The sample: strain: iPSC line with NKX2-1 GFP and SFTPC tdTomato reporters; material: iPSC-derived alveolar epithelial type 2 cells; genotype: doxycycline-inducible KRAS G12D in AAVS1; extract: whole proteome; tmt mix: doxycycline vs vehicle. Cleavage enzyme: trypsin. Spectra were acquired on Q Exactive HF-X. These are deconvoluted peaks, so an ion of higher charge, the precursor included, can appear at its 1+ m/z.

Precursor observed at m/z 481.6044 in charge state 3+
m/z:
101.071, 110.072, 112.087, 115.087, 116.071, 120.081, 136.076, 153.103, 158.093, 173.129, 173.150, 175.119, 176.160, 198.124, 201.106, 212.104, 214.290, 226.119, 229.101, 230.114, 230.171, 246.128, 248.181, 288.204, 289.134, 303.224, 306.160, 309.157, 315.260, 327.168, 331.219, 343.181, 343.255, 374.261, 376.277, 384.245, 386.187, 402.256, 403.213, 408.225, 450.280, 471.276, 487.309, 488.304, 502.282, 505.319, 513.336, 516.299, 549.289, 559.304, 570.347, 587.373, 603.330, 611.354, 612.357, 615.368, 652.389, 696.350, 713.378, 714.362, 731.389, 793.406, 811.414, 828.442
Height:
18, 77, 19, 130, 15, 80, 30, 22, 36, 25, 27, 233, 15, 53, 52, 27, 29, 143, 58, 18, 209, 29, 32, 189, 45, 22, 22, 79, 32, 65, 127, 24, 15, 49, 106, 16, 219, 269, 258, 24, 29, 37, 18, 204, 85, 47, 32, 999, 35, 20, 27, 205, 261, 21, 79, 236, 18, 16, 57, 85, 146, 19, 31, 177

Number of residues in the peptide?
It contains 11 residues.

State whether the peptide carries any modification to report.
Yes, this peptide has a TMT 6/10/11-plex tag on the N-terminus.

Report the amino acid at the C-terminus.
R = arginine.

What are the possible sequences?
[TMT6plex]-TANVPQTVPMR [0.99]

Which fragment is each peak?
175.119  y1
306.160  y2
403.213  y3
502.282  y4
603.330  y5
731.389  y6
828.442  y7
331.219  b1
402.256  b2
516.299  b3
615.368  b4
158.093  y1-NH3
289.134  y2-NH3
386.187  y3-NH3
713.378  y6-H2O
714.362  y6-NH3
811.414  y7-NH3
384.245  b2-H2O
303.224  a1
374.261  a2
488.304  a3
587.373  a4
198.124  int. PQ-CO
201.106  int. PM-CO
212.104  int. QT-H2O
226.119  int. PQ
229.101  int. PM
230.114  int. QT
309.157  int. PQT-H2O
327.168  int. PQT
101.071  imm. Q
112.087  imm. R-NH3
230.171  intact tag

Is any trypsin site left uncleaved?
It has none.

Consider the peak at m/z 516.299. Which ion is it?
m/z 516.299 is b3: the first 3 residues (TAN), charge 1+.